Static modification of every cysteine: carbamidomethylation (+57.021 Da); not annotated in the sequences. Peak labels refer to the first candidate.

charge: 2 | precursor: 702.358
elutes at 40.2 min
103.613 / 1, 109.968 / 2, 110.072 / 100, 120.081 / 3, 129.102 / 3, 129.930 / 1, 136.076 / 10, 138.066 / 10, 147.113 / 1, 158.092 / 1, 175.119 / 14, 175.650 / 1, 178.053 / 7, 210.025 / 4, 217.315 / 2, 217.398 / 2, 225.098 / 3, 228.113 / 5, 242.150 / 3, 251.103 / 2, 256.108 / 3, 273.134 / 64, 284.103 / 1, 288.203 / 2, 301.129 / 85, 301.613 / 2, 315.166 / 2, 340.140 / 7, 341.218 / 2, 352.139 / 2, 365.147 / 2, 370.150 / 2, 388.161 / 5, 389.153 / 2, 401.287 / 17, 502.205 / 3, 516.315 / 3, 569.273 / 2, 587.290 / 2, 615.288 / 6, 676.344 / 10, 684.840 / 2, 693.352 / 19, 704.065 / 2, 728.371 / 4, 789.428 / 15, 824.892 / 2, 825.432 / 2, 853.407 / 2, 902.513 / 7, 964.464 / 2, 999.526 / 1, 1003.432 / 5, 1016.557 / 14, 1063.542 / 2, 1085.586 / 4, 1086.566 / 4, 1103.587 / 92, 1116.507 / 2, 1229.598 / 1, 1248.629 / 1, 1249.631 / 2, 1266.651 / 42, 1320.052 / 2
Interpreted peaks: {"110.072": "immonium H", "136.076": "immonium Y", "158.092": "y1-NH3", "175.119": "y1", "251.103": "internal YS", "273.134": "a2", "288.203": "y2", "301.129": "b2", "315.166": "internal SNL", "341.218": "internal NLL", "365.147": "internal YSN", "370.150": "b3-H2O", "388.161": "b3", "401.287": "y3", "502.205": "b4", "516.315": "y4", "587.290": "a5", "615.288": "b5", "676.344": "y5", "693.352": "precursor-H2O 2+", "728.371": "b6", "789.428": "y6", "902.513": "y7", "999.526": "y8-NH3", "1003.432": "b8", "1016.557": "y8", "1085.586": "y9-H2O", "1086.566": "y9-NH3", "1103.587": "y9", "1116.507": "b9", "1229.598": "b10", "1248.629": "y10-H2O", "1249.631": "y10-NH3", "1266.651": "y10"}
Candidates:
1. HYSNLLCDLLR (confidence 99%)
Modified residues: only the fixed ones | Calculated monoisotopic mass: 1402.7027 Da | Matched intensity: 86% | Bond coverage: 10 of 10 | Protein: Breast cancer anti-estrogen resistance protein 1 (BCAR1, P56945) | Protein positions: 814-824 | Neutral mass: 1402.701 Da | Order not shown by the fragments: none

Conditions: The sample comes from Homo sapiens. Conditions of this sample: strain: HUVEC; material: endothelial cell lysate immunoprecipitate; treatment: untreated; time: 0 min; method: nanoLC-MS/MS Q Exactive, label-free DDA. Tandem mass spectra were obtained by HCD.